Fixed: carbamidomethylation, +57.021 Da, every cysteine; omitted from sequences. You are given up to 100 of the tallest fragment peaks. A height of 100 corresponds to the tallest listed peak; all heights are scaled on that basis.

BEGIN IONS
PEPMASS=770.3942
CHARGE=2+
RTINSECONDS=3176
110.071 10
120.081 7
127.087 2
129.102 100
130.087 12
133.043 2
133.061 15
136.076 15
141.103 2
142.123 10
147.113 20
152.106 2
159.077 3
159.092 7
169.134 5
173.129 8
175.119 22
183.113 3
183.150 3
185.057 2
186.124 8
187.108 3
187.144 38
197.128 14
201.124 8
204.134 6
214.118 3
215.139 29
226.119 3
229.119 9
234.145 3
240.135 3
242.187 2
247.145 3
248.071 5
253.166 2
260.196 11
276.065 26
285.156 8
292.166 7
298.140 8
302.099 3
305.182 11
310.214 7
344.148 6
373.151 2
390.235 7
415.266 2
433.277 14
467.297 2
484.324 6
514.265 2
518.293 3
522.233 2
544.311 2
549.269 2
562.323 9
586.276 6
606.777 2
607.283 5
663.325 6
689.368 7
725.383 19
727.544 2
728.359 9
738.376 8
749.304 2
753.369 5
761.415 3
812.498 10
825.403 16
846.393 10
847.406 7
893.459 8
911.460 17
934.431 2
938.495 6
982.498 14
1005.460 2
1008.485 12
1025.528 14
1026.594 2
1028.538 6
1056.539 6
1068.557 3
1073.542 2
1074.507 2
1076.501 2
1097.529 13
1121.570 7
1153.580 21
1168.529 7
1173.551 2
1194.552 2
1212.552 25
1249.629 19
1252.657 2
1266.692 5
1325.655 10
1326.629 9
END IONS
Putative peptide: LTIDDAWYEKGTK [0.85]
Modified residues: none | Calculated mass: 1538.7617 Da | Precursor error: +7.9 ppm | Matched intensity: 46% | Cleavages seen: 10 of 12 | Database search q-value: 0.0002 | Measured neutral mass: 1538.774 Da
Marked peaks:
y1-H2O 129.102
a2 187.144
b2 215.139
y10 1212.552
y1 147.113
y6 725.383
y7 911.460
imm. Y 136.076
y8 982.498
b2-H2O 197.128
y4 433.277
y9 1097.529
y1-NH3 130.087
y3 305.182
y5 562.323
y7-H2O 893.459
imm. W 159.092
b3-H2O 310.214
y11(2+) 663.325
internal IDD 344.148
internal WYEK 607.283
internal DDA 302.099
y5-H2O 544.311
y10-H2O 1194.552
y4-H2O 415.266
internal DAW 373.151
y10(2+) 606.777
y9(2+) 549.269

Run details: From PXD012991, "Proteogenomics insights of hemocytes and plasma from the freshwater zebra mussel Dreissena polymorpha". Species: Dreissena polymorpha. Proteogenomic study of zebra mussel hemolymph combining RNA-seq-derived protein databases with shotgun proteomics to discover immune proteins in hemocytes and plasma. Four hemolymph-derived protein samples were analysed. enzyme=trypsin. MS/MS acquired on Q Exactive.